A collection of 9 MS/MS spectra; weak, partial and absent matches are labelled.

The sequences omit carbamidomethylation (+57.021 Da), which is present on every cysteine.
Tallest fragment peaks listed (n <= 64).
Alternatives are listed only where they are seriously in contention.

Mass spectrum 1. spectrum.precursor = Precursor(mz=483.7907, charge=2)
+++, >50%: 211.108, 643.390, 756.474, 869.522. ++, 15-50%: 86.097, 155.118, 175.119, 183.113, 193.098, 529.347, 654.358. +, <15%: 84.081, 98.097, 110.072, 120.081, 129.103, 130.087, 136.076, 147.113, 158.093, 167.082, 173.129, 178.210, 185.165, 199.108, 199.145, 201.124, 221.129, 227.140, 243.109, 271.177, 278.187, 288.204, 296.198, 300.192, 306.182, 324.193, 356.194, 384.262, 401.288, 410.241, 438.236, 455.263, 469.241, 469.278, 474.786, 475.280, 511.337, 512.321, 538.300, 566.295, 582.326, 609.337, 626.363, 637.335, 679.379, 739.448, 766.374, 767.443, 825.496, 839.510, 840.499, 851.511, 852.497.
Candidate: no peptide assigned
Measured neutral mass: 965.567 Da

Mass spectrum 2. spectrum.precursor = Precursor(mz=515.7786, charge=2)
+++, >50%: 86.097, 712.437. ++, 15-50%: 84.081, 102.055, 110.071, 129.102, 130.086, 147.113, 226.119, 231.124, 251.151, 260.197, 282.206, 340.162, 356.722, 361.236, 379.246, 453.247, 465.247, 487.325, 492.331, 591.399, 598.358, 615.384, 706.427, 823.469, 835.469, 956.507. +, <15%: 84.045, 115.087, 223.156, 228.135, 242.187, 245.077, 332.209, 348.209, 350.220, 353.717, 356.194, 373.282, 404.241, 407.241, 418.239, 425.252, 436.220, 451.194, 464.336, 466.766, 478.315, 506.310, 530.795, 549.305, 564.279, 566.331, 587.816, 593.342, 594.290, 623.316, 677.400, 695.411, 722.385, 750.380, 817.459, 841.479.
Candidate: no confident match
Measured neutral mass: 1029.543 Da

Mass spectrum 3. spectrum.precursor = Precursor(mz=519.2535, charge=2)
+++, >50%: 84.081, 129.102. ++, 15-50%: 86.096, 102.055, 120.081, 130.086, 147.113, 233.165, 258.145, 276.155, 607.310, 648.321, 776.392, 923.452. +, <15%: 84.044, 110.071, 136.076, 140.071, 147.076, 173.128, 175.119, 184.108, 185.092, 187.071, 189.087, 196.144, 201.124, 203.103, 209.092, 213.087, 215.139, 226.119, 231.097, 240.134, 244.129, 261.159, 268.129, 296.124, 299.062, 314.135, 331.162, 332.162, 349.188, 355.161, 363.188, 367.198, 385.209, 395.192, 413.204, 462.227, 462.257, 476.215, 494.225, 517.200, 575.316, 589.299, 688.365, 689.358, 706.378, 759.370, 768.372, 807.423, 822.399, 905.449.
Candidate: no reliable match
Measured neutral mass: 1036.492 Da

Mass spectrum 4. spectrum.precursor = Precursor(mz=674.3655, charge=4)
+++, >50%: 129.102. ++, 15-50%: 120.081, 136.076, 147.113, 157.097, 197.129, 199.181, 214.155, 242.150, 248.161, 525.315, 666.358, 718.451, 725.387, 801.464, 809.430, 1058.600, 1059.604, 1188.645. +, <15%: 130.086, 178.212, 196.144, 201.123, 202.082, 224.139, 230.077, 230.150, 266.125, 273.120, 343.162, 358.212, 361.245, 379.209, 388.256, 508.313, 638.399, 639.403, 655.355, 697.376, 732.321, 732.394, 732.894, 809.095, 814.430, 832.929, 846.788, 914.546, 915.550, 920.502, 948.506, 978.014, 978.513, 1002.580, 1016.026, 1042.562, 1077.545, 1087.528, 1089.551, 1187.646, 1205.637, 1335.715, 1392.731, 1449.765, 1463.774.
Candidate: (ac)-LIDNLKDVYKPFKEDDPIFITK picked at isotope +1 - moderate, 80%; (ac)-LIDN(deam)LKDVYKPFKEDDPIFITK - very low, 20%
The 1 Da shift has two readings: isotope or deamidation.
Measured neutral mass: 2693.433 Da (M+1 peak)
What each peak is under the best match: 120.081 = Imm-F, 129.102 = y1-H2O, 130.086 = y1-NH3, 136.076 = Imm-Y, 147.113 = y1, 230.150 = y2-H2O, 248.161 = y2, 343.162 = IDN internal, 358.212 = PIF internal, 361.245 = y3, 508.313 = y4, 718.451 = y6, 725.387 = y12++, 732.321 = PFKEDD internal, 809.095 = y20+++, 809.430 = y20+++ 13C, 846.788 = y21+++, 920.502 = y15++, 948.506 = y8, 978.014 = y16++, 978.513 = y16++ 13C, 1077.545 = y9, 1205.637 = y10, 1449.765 = y12

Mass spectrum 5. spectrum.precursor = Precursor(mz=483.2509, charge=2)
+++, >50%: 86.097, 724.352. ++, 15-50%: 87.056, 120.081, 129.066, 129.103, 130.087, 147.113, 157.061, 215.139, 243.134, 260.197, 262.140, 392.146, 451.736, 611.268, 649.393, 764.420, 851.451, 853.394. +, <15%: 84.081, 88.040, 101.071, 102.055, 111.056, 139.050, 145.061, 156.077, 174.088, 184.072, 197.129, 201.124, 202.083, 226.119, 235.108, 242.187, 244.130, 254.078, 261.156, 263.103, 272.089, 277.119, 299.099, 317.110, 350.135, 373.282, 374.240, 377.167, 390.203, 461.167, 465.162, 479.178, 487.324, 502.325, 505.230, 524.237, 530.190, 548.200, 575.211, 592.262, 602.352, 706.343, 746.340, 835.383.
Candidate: SNN(deam)FEIIK - very high, 99%
Chemical formula: C43H68N10O15 | Matched intensity: 49% | Measured neutral mass: 964.487 Da
What each peak is: 84.081 = Imm-K-NH3, 86.097 = Imm-L/I, 87.056 = Imm-N, 102.055 = Imm-E, 120.081 = Imm-F, 129.103 = y1-H2O, 130.087 = y1-NH3, 147.113 = y1, 174.088 = a2, 184.072 = b2-H2O, 202.083 = b2, 242.187 = y2-H2O, 260.197 = y2, 299.099 = b3-H2O, 317.110 = b3, 373.282 = y3, 390.203 = FEI internal, 392.146 = N(deam)FE internal, 502.325 = y4, 505.230 = N(deam)FEI internal, 575.211 = b5-H2O, 649.393 = y5, 764.420 = y6

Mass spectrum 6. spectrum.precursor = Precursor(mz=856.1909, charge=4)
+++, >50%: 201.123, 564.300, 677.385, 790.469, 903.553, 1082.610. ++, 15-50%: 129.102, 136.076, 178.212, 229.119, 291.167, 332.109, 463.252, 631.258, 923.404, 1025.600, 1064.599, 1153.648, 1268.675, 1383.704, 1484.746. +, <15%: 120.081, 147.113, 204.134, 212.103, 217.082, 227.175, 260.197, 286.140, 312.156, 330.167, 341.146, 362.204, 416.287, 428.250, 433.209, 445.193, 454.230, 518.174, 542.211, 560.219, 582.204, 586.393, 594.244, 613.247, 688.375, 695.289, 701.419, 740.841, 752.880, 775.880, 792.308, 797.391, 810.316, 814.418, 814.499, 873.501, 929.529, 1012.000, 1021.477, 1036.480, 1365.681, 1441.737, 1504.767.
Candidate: no peptide assigned
Measured neutral mass: 3420.734 Da

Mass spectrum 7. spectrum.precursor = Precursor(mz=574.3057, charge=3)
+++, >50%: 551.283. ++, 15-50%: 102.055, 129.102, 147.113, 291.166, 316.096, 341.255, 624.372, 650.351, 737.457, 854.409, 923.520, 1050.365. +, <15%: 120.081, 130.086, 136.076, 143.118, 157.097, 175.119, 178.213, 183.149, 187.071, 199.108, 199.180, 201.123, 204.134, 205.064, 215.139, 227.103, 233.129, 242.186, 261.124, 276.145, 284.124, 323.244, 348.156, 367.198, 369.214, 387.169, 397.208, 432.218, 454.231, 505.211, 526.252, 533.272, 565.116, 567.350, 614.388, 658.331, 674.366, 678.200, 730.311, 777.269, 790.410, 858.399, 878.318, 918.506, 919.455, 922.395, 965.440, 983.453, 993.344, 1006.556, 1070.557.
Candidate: KLVPEGIEGM(ox)VPYSGK picked at isotope +1 - very high, 99%
Chemical formula: C77H126N18O24S | Matched intensity: 69% | Measured neutral mass: 1719.895 Da (M+1 peak)
What each peak is: 102.055 = Imm-E, 129.102 = y1-H2O, 130.086 = y1-NH3, 136.076 = Imm-Y, 147.113 = y1, 187.071 = EG internal, 199.108 = PE-CO internal, 204.134 = y2, 205.064 = GM(ox) internal, 227.103 = PE internal, 233.129 = PY-CO internal, 242.186 = b2, 261.124 = PY internal, 276.145 = y5++, 284.124 = PEG internal, 291.166 = y3, 323.244 = b3-H2O, 341.255 = b3, 348.156 = PYS internal, 397.208 = PEGI internal, 454.231 = y4, 526.252 = PEGIE internal, 533.272 = y5-H2O, 551.283 = y5, 567.350 = b5, 624.372 = b6, 650.351 = y6, 737.457 = b7, 790.410 = y8-CH4SO, 854.409 = y8, 919.455 = y9-CH4SO, 923.520 = b9, 965.440 = y9-H2O, 983.453 = y9, 1006.556 = b10-CH4SO, 1070.557 = b10

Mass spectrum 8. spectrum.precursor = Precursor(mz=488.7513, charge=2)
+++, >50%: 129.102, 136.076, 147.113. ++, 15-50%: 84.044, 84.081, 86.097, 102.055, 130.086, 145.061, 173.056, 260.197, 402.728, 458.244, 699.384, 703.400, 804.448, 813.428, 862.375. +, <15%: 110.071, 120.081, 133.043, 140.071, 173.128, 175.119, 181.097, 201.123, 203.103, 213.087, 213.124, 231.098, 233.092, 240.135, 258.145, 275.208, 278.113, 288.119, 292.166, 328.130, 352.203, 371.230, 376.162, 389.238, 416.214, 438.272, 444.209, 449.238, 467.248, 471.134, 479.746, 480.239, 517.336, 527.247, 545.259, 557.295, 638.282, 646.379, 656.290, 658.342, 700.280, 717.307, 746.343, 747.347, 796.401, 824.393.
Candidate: (ac)-ETGEKELK picked at isotope +1 - high, 90%
Chemical formula: C41H70N10O17 | Matched intensity: 49% | Measured neutral mass: 975.488 Da (M+1 peak)
What each peak is: 84.044 = Imm-E-H2O, 84.081 = Imm-K-NH3, 86.097 = Imm-L/I, 102.055 = Imm-E, 129.102 = y1-H2O, 130.086 = y1-NH3, 147.113 = y1, 260.197 = y2, 288.119 = TGE internal, 352.203 = y6++, 371.230 = y3-H2O, 389.238 = y3, 402.728 = y7++, 416.214 = TGEK internal, 444.209 = GEKE internal, 479.746 = prec-NH3++, 480.239 = prec-NH3++ 13C, 517.336 = y4, 646.379 = y5, 703.400 = y6, 804.448 = y7

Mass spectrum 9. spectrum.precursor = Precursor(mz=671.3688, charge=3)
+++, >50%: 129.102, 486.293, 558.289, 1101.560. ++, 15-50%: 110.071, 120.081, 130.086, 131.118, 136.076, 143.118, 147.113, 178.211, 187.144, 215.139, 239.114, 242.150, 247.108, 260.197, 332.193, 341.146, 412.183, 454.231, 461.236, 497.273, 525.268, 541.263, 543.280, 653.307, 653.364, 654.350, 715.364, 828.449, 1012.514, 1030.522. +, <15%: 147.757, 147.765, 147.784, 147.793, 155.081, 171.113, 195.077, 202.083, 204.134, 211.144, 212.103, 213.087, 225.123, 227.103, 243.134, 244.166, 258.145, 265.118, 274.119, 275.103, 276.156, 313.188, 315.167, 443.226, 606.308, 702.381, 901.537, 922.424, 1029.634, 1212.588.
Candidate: none found
Measured neutral mass: 2011.085 Da

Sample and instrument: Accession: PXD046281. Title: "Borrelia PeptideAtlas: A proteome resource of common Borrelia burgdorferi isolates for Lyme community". Taxonomy: Borreliella burgdorferi.